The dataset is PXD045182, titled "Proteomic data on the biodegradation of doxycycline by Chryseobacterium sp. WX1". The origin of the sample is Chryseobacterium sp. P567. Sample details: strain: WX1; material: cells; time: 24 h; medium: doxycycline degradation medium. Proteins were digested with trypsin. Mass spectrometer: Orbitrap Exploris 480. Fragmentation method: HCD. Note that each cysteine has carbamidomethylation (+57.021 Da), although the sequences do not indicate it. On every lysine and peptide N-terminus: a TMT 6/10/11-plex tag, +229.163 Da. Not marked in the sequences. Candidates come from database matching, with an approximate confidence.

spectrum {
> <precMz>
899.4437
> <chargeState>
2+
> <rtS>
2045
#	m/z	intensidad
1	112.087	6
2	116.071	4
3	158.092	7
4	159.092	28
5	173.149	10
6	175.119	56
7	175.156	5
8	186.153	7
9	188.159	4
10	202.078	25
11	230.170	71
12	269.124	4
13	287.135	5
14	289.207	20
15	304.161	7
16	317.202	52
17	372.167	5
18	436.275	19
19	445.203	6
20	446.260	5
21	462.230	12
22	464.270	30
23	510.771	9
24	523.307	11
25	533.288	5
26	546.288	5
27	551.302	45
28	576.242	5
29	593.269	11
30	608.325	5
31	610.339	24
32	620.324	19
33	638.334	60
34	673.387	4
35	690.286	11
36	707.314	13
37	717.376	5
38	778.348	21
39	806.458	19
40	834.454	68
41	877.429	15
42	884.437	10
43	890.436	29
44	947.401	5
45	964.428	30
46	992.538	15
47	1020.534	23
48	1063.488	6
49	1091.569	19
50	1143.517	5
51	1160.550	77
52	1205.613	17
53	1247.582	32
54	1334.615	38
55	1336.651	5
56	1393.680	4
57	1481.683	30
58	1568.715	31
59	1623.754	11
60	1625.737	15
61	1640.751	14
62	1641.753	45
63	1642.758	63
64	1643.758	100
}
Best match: SFSSPVWANMGTER
Confidence: high, 99%
Modifications: only the fixed ones | Molecular formula: C76[13C]4H121N20[15N]O24S | Precursor error: +0.5 ppm | Explained intensity: 72% | Neutral mass: 1796.873 Da
Matched peaks:
112.087,imm(R-NH3)
158.092,y1-NH3
159.092,imm(W)
175.119,y1
230.170,intact tag
287.135,y2-NH3
289.207,a1
304.161,y2
317.202,b1
372.167,int. WAN
436.275,a2
445.203,y4-NH3
446.260,b2-H2O
462.230,y4
464.270,b2
523.307,a3
533.288,b3-H2O
551.302,b3
576.242,y5-NH3
593.269,y5
610.339,a4
620.324,b4-H2O
638.334,b4
690.286,y6-NH3
707.314,y6
717.376,b5-H2O
778.348,y7
806.458,a6
834.454,b6
890.436,precursor-H2O²⁺
947.401,y8-NH3
964.428,y8
992.538,a7
1020.534,b7
1063.488,y9
1091.569,b8
1143.517,y10-NH3
1160.550,y10
1205.613,b9
1247.582,y11
1334.615,y12
1336.651,b10
1393.680,b11
1481.683,y13
1623.754,b13